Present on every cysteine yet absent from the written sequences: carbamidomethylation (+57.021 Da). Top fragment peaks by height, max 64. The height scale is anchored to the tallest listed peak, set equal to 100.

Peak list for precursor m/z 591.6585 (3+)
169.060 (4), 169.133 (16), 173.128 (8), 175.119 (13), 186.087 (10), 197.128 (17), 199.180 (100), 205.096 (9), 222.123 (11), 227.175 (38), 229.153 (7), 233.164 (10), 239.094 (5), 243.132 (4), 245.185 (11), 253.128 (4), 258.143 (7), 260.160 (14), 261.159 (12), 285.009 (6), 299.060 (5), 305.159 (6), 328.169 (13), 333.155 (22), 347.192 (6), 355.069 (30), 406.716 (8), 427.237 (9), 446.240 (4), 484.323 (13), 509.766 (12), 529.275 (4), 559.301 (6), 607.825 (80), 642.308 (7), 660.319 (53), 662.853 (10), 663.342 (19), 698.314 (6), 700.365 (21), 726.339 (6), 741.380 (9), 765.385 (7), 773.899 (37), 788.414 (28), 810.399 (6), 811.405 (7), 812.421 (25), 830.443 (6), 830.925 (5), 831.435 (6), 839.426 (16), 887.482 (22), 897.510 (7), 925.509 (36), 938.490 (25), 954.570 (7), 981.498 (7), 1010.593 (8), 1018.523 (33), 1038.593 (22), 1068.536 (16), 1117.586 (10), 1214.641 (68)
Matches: {"LLFGQPVMVKPSEAEK": 0.99}
Molecular formula: C81H133N19O23S | Mass error: -0.3 ppm | Intensity explained: 65% | Cleavages seen: 10 of 15 | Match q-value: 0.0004 | Measured neutral mass: 1771.954 Da
Explained peaks:
ion	m/z
y3	347.19
y6	660.32
y7	788.41
y8	887.48
y9	1018.52
y9(2+)	509.77
y10	1117.59
y10(2+)	559.30
y11	1214.64
y11(2+)	607.83
y13(2+)	700.37
y14(2+)	773.90
y15(2+)	830.44
b2	227.18
y2-18	258.14
y6-18	642.31
y12-18(2+)	662.85
y12-17(2+)	663.34
y14-17(2+)	765.39
a2	199.18
int(PV-28)	169.13
int(GQ)	186.09
int(PV)	197.13
int(FG)	205.10
int(LF-28)	233.16
int(LF)	261.16
int(PVM)	328.17
int(FGQ)	333.16
int(PVMV)	427.24
int(LFGQ)	446.24

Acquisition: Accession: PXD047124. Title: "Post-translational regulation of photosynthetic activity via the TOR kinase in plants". The sample was prepared from Nicotiana benthamiana. Conditions of this sample: material: leaf; treatment: AZD-8055 (TOR inhibitor); dose: 10 µM. Cleavage enzyme: trypsin. Recorded with HCD fragmentation (instrument: Q Exactive).